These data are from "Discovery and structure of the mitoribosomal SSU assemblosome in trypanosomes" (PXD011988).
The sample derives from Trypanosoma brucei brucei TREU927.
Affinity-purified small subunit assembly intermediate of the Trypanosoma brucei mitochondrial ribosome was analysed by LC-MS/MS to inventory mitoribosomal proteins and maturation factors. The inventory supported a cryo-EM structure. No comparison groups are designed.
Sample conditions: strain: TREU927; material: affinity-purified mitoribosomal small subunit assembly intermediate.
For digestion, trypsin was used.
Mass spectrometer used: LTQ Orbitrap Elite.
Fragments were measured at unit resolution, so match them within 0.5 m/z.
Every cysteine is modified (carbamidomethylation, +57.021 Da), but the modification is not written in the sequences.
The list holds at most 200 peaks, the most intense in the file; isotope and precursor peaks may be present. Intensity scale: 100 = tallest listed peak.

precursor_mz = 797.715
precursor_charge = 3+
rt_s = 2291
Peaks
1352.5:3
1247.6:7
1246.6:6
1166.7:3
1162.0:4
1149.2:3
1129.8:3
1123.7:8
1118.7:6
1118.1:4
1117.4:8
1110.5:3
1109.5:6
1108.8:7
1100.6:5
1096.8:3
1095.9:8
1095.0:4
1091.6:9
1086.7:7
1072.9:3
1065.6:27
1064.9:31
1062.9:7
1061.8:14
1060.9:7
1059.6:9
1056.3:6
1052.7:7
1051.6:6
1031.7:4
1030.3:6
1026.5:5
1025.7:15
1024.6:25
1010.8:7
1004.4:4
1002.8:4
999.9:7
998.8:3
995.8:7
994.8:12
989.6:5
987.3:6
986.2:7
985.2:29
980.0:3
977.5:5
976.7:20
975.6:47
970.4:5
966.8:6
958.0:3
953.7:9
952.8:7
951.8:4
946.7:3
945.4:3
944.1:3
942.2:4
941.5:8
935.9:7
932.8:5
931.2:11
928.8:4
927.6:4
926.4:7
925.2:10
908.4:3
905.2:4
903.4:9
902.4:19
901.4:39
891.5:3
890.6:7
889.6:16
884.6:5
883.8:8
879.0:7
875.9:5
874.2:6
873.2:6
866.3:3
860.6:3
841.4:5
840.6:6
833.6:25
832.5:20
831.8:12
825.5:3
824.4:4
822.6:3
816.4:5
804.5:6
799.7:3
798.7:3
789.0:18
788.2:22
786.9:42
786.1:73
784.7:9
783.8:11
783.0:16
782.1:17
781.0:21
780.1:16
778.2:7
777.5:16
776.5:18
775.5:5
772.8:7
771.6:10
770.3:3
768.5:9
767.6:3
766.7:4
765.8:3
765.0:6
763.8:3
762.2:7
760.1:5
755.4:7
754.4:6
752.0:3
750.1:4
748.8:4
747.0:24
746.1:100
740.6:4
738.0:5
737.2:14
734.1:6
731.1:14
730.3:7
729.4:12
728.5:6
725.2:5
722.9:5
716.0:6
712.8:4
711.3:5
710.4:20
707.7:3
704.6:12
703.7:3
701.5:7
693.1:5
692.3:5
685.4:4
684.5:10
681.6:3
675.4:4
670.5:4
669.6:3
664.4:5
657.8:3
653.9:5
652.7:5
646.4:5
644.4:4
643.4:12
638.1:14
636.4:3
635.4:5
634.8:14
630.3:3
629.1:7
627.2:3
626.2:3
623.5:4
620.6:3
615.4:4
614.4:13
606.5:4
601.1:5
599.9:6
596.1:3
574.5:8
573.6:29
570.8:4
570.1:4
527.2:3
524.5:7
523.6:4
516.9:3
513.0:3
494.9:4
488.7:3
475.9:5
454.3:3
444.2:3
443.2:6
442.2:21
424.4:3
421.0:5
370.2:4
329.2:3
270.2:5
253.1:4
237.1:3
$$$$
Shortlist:
1. LRGDTGEGDSEEVPSPEILNVR and a sodium ion in place of a proton (+21.982 Da), position not fixed by the fragments	90%
Source protein: Uncharacterized protein (Tb11.02.5780, Q384M7) | Species: Trypanosoma brucei | Precursor neutral mass: 2390.123 Da
Assigned peaks: 270.2 b2, 442.2 b4, 443.2 b4 M+1, 614.4 y5, 615.4 y5 M+1, 634.8 b12^2, 638.1 y11^2, 684.5 b13^2, 729.4 b7, 730.3 b7 M+1, 746.1 y13^2, 776.5 b15^2, 786.1 b8, 831.8 y15^2, 840.6 y7, 889.6 b17^2, 901.4 b9, 902.4 b9 M+1, 925.2 y17^2, 975.6 y18^2, 1024.6 y9, 1025.7 y9 M+1, 1059.6 b20^2, 1061.8 y20^2, 1117.4 b11, 1123.7 y10